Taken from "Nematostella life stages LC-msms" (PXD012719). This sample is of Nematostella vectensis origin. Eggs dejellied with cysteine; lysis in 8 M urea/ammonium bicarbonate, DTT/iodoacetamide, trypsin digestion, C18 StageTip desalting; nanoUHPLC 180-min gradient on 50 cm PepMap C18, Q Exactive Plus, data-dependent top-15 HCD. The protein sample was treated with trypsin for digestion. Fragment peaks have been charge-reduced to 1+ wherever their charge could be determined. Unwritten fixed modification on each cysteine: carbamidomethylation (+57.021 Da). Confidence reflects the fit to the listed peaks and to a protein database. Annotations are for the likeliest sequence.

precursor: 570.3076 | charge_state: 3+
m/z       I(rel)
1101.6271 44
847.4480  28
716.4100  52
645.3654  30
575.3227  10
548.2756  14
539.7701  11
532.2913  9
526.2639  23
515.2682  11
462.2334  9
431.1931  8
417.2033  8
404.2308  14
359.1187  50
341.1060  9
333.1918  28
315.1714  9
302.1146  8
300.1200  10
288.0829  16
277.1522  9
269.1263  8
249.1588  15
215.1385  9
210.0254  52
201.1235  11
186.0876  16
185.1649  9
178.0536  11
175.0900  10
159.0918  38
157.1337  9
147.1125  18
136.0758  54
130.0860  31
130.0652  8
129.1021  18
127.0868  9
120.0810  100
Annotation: 147.1125 y1 +K, 333.1918 y2 +W, 404.2308 y3 +A, 532.2913 y4 +Q, 645.3654 y5 +I, 716.4100 y6 +A, 847.4480 y7 +M, 277.1522 b2 +YI, 462.2334 b4 +AN, 575.3227 b5 +I, 129.1021 y1-H2O, 130.0860 y1-NH3, 515.2682 y4-NH3, 249.1588 a2, 186.0876 int AN, 201.1235 int IS, 136.0758 Y immonium, 159.0918 W immonium
Suggested sequence: YIANISSLMAIQAWK
Chance of being right: 0.99
Calculated mass: 1707.9018 Da; Matched intensity: 48%; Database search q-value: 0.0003; Source protein: Sepiapterin reductase (NEMVEDRAFT_v1g161481, A7RQ68); Protein's organism: Nematostella vectensis; Residues whose order the peaks leave open: Y1-I2, A3-N4, S6-L8